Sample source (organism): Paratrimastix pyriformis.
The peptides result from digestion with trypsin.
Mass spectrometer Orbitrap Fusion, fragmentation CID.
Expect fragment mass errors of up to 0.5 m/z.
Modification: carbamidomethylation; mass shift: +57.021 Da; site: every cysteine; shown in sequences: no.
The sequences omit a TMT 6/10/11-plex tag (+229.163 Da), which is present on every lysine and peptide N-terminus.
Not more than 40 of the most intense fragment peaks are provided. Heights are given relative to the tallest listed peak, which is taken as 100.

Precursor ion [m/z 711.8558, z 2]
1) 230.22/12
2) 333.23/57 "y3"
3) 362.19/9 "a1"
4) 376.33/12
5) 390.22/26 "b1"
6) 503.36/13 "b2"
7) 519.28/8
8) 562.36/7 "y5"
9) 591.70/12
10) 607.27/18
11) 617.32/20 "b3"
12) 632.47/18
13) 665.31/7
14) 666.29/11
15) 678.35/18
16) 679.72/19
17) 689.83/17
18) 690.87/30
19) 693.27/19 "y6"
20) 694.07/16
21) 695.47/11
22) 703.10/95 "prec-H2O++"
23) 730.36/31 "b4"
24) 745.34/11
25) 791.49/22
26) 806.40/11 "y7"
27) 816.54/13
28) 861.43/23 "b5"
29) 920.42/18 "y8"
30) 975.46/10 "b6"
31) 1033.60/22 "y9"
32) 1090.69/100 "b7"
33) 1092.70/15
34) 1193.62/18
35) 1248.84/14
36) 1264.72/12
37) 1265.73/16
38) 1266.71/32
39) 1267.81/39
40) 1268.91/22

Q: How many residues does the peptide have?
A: It has 10 residues.

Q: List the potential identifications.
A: CLNLMNDSAR (prob. 99%)

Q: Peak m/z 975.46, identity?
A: m/z 975.46, ion b6, the first 6 residues (CLNLMN), charge 1+.